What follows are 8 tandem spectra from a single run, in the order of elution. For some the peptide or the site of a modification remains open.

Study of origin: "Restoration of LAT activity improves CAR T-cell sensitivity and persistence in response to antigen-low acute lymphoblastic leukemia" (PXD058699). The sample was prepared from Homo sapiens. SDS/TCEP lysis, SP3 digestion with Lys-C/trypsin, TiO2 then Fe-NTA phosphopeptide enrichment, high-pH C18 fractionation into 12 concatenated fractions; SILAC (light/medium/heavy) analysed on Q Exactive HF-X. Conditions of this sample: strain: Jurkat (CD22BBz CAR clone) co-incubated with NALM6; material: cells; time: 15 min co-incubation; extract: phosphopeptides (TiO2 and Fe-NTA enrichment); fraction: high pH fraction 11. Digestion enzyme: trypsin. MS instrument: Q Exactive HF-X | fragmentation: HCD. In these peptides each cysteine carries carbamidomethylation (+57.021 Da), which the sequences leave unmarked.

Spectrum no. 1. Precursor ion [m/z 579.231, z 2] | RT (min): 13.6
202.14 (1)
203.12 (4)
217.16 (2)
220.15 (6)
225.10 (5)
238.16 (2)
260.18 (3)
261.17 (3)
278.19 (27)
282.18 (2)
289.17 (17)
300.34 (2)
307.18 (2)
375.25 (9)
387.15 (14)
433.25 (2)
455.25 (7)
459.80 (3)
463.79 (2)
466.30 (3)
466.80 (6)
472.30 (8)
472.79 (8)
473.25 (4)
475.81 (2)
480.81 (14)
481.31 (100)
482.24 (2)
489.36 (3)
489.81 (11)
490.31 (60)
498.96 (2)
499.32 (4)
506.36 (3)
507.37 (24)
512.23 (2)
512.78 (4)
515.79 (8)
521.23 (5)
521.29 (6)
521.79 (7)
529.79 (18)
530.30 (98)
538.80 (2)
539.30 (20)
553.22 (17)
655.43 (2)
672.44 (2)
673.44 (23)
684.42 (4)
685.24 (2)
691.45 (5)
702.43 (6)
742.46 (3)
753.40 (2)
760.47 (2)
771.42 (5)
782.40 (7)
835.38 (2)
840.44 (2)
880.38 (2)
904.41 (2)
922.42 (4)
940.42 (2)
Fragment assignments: [(225.10, "b2"), (260.18, "y2-H2O"), (261.17, "y2-NH3"), (278.19, "y2"), (375.25, "y3"), (685.24, "b7-H3PO4"), (835.38, "y8-H3PO4"), (922.42, "y9-H3PO4")]
Suggested sequence: HSCS[Phospho]GSSPPR[Label:13C(6)] - speculative, 25%; else HSCSGSS[Phospho]PPR[Label:13C(6)] - speculative, 20%; else HSCSGS[Phospho]SPPR[Label:13C(6)] - speculative, 15%; else something unlisted - tentative, 40%

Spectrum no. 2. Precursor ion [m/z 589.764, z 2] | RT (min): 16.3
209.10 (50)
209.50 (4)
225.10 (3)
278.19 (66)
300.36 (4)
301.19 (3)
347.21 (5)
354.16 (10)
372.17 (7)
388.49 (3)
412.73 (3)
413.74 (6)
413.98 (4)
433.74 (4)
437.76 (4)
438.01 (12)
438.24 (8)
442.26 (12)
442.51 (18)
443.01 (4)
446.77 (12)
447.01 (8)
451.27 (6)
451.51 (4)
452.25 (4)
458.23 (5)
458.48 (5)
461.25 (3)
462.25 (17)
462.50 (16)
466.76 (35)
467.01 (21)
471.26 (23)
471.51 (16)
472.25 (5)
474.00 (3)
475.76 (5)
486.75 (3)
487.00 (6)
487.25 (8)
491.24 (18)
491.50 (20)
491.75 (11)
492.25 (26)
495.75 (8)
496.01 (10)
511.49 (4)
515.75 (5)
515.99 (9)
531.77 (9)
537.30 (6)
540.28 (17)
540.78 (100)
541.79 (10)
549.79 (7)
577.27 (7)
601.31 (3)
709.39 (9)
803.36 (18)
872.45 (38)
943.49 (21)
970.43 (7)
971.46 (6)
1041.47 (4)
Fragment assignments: [(209.10, "b2"), (278.19, "y2"), (347.21, "y3-H3PO4"), (354.16, "b3-H2O"), (372.17, "b3"), (462.25, "y4-H3PO4"), (472.25, "y8-H3PO4++"), (540.78, "parent-H3PO4++"), (577.27, "y5-H3PO4"), (601.31, "b5-H2O"), (709.39, "y6-H3PO4"), (803.36, "b7-H3PO4"), (872.45, "y7-H3PO4"), (943.49, "y8-H3PO4"), (970.43, "y7"), (1041.47, "y8")]
Suggested sequence: HAYK[Label:2H(4)]DDS[Phospho]PR[Label:13C(6)] - firm, 99%
Residues the ladder does not order: K4-S7, P8-R9

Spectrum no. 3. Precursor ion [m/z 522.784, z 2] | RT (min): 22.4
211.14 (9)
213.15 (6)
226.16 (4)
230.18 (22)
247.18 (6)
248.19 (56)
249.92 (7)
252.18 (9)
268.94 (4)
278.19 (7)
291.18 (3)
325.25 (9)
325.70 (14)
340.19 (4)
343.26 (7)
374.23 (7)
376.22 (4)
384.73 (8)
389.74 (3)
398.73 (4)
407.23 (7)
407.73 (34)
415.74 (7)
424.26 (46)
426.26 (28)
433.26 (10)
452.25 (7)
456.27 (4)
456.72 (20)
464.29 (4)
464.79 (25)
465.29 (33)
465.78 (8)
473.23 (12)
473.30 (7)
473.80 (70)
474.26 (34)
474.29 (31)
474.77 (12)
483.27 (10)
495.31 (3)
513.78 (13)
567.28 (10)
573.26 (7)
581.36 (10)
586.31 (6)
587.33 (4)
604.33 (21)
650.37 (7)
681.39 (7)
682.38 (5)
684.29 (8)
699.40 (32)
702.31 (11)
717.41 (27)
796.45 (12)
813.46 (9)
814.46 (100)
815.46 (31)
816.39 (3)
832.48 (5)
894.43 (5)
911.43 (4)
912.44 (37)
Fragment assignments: [(211.14, "internal PI"), (213.15, "b2-NH3"), (230.18, "b2"), (248.19, "y2"), (325.25, "b3-H2O"), (340.19, "internal PIE"), (343.26, "b3"), (374.23, "y4-H3PO4"), (398.73, "b8-H3PO4++"), (407.73, "y8-H3PO4++"), (456.72, "y8++"), (513.78, "parent-H2O++"), (573.26, "y5"), (604.33, "y6-H3PO4"), (684.29, "y6-H2O"), (699.40, "b7-H3PO4"), (702.31, "y6"), (717.41, "y7-H3PO4"), (796.45, "b8-H3PO4"), (814.46, "y8-H3PO4"), (894.43, "b8"), (912.44, "y8")]
Suggested sequence: K[Label:2H(4)]PIETGS[Phospho]PK[Label:2H(4)] - firm, 98%
Residues the ladder does not order: T5-S7

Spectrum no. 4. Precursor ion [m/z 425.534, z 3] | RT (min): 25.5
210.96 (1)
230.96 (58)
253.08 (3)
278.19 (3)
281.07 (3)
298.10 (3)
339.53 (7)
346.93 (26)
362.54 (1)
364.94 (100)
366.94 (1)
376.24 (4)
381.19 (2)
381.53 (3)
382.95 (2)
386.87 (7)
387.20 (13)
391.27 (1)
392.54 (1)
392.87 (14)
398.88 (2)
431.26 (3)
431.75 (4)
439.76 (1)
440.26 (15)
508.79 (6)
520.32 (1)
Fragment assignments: [(278.19, "y2"), (298.10, "b2"), (376.24, "y6-H3PO4++"), (391.27, "y3"), (392.87, "parent-H3PO4+++"), (440.26, "y7-H3PO4++"), (508.79, "y8-H3PO4++"), (520.32, "y4")]
Suggested sequence: CHQS[Phospho]R[Label:13C(6)]ELPR[Label:13C(6)] - good, 95%
Residues the ladder does not order: C1-H2, Q3-R5, P8-R9

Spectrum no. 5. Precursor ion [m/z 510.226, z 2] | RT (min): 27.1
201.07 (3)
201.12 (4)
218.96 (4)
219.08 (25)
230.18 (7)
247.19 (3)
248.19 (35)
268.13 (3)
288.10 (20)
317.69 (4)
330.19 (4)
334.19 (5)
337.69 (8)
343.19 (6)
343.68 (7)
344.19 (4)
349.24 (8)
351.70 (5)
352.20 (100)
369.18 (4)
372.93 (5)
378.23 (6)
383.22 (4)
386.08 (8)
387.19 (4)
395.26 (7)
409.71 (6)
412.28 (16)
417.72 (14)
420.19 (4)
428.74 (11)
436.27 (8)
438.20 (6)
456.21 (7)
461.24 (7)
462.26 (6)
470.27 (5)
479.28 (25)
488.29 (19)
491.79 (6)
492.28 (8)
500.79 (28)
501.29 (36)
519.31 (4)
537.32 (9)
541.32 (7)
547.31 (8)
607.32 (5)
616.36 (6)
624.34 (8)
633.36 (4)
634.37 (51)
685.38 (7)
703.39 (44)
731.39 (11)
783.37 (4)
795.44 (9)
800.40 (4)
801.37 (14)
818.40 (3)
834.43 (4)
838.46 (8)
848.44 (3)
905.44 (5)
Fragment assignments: [(201.07, "b2-H2O"), (219.08, "b2"), (230.18, "y2-H2O"), (248.19, "y2"), (288.10, "b3-H3PO4"), (317.69, "y6++"), (349.24, "y3"), (352.20, "y7-H3PO4++"), (386.08, "b3"), (387.19, "internal PTST"), (417.72, "y8-H3PO4++"), (436.27, "y4"), (461.24, "parent-H3PO4++"), (519.31, "y5-H2O"), (537.32, "y5"), (616.36, "y6-H2O"), (634.37, "y6"), (703.39, "y7-H3PO4"), (783.37, "y7-H2O"), (801.37, "y7"), (834.43, "y8-H3PO4")]
Suggested sequence: SMS[Phospho]PTSTPK[Label:2H(4)] - firm, 99%
Residues the ladder does not order: S1-M2, P8-K9

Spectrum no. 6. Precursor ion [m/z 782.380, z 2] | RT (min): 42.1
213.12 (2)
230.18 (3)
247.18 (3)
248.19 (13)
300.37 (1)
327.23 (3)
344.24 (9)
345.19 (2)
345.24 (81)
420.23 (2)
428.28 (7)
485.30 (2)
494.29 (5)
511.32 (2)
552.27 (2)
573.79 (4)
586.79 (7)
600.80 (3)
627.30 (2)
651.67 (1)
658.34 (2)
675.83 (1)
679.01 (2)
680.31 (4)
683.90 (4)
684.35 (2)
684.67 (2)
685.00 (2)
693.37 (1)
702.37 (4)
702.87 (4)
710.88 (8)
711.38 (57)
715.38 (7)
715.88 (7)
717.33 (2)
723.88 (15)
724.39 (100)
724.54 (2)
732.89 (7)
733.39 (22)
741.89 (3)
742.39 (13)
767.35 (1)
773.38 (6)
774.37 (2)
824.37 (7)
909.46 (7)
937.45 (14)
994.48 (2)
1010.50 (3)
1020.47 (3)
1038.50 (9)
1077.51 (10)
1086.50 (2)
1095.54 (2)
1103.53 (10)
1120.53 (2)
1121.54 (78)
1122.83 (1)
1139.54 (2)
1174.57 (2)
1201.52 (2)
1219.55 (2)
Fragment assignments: [(230.18, "y2-H2O"), (248.19, "y2"), (327.23, "y3-H2O"), (345.24, "y3"), (420.23, "b3"), (428.28, "y4-H3PO4"), (627.30, "y5"), (680.31, "b5"), (733.39, "parent-H3PO4++"), (767.35, "b6"), (773.38, "parent-H2O++"), (824.37, "b7"), (909.46, "a8"), (937.45, "b8"), (1010.50, "a9"), (1038.50, "b9"), (1121.54, "b10-H3PO4")]
Suggested sequence: R[Label:13C(6)]QEMESGITT[Phospho]PPK[Label:2H(4)] - firm, 99%
Residues the ladder does not order: R1-E3, M4-E5, P12-K13

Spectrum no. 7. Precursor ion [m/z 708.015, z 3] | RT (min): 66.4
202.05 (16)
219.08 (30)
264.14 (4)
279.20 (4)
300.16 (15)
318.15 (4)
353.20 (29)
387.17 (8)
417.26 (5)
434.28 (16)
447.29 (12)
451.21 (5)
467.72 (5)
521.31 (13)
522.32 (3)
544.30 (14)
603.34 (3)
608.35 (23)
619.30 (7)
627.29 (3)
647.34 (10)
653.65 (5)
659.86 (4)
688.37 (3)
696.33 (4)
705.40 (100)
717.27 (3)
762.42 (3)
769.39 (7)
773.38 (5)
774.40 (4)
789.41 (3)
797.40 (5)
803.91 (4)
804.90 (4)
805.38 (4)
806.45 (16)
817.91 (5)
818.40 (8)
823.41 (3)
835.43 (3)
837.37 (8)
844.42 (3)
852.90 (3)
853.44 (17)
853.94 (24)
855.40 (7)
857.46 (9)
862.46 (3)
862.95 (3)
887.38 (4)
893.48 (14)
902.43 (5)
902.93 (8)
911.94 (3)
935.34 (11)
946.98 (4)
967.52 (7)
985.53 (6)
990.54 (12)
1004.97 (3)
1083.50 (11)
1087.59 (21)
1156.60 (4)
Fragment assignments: [(279.20, "y3"), (300.16, "b3"), (447.29, "y5"), (603.34, "y7-H3PO4"), (789.41, "y9-H3PO4"), (823.41, "y16-CH4SO++"), (855.40, "y16++"), (862.95, "y17-H3PO4++"), (887.38, "y9"), (902.93, "y17-H2O++"), (911.94, "y17++"), (985.53, "y11-H3PO4"), (1004.97, "y19++"), (1083.50, "y11")]
Suggested sequence: LGELTM[Oxidation]QLHPVADSS[Phospho]PAGAK[Label:2H(4)] - fair, 65%; else LGELTM[Oxidation]QLHPVADS[Phospho]SPAGAK[Label:2H(4)] - speculative, 25%

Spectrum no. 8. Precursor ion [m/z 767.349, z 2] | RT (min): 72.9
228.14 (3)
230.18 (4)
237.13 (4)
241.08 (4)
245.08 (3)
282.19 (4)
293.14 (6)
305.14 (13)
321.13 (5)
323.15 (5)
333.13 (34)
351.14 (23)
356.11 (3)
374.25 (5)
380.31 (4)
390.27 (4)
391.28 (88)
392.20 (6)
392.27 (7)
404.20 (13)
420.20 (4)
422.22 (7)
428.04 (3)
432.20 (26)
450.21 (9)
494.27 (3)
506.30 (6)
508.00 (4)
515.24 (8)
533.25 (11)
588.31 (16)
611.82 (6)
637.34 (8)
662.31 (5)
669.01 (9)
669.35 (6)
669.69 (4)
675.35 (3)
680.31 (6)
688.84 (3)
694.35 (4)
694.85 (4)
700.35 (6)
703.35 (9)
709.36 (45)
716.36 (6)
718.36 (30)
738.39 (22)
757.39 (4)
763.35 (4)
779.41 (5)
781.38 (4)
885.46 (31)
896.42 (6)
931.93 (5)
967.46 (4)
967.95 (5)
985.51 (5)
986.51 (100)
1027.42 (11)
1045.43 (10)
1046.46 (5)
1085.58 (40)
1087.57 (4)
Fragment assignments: [(237.13, "internal HV"), (351.14, "b4-H3PO4"), (374.25, "y3-NH3"), (391.28, "y3"), (450.21, "b5-H3PO4"), (506.30, "y4"), (611.82, "y10++"), (637.34, "y5"), (718.36, "parent-H3PO4++"), (738.39, "y6"), (885.46, "y7"), (986.51, "y8"), (1085.58, "y9")]
Suggested sequence: S[Phospho]SGHVTFTMDPIR[Label:13C(6)] - good, 85%; else SS[Phospho]GHVTFTMDPIR[Label:13C(6)] - speculative, 10%
Residues the ladder does not order: S1-G3, P11-R13